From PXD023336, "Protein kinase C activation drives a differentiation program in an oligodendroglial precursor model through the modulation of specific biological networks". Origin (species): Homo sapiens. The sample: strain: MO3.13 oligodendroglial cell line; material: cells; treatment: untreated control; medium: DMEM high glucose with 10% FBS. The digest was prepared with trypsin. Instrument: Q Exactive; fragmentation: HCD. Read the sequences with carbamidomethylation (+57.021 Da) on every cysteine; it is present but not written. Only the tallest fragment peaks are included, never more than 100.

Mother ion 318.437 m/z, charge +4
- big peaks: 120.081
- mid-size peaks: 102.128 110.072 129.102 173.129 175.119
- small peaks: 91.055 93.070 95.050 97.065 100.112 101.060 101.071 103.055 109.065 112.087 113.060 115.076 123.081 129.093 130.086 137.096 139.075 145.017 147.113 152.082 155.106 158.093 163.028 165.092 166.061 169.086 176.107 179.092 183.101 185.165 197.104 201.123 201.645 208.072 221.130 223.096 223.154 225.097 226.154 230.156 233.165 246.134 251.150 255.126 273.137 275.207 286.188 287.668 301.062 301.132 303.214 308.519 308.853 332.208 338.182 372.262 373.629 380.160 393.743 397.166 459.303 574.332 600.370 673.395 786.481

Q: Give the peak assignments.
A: 110.07 -> imm. H, 112.09 -> imm. R-NH3, 120.08 -> imm. F, 158.09 -> y(1)-NH3, 173.13 -> int LS-CO, 175.12 -> y(1), 197.10 -> int SH-CO, 201.12 -> int LS, 201.65 -> y(3)^2+, 223.15 -> int HL-CO, 225.10 -> int SH, 230.16 -> y(4)^2+, 233.17 -> a(2), 251.15 -> int HL, 286.19 -> y(2)-NH3, 287.67 -> y(5)^2+, 303.21 -> y(2), 308.52 -> y(8)^3+, 338.18 -> int LSH, 393.74 -> y(7)^2+, 459.30 -> y(4), 574.33 -> y(5), 673.40 -> y(6), 786.48 -> y(7)

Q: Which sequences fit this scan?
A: FLSHLVDGVKR
Estimated confidence: 0.99

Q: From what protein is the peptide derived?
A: Exportin-7 (XPO7, Q9UIA9), residues 303 to 313.